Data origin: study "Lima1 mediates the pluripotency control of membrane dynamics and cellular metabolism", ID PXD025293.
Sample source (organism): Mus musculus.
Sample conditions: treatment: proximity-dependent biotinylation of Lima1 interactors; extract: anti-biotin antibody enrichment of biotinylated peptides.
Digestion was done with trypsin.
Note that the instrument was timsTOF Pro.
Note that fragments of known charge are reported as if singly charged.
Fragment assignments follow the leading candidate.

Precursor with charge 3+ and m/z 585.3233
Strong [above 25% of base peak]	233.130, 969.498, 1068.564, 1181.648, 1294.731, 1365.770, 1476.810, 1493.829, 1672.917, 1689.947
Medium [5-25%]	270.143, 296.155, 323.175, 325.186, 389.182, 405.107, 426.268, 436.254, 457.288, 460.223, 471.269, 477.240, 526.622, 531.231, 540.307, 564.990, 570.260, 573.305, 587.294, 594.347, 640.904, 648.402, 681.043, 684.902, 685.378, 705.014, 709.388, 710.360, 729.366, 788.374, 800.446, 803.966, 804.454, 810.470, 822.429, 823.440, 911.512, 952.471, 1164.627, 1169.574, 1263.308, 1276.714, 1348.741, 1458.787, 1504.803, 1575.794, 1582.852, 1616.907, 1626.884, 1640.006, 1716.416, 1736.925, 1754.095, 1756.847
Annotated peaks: 457.288 is y4; 594.347 is y5; 822.429 is y7; 969.498 is y8; 1068.564 is y9; 1181.648 is y10; 1294.731 is y11; 1365.770 is y12; 1493.829 is y13; 803.966 is y14^2; 389.182 is b3; 460.223 is b4; 573.305 is b5; 952.471 is y8-NH3; 1164.627 is y10-NH3; 1348.741 is y12-NH3; 1476.810 is y13-NH3; 325.186 is b3-CH4SO; 233.130 is a2; 426.268 is internal-IQAI
Best match: M[+15.9949]IQAILVFNNHGKPR
Conf.: 99%
Next best: none found
PTMs: oxidation on M1
Molecular formula: C78H128N24O20S
Monoisotopic mass: 1752.9457 Da
Backbone bonds with an ion: 10 of 14
Protein: AP-3 complex subunit sigma-2 (Ap3s2, Q8BSZ2)
Residues: 1-15
Protein's organism: Mus musculus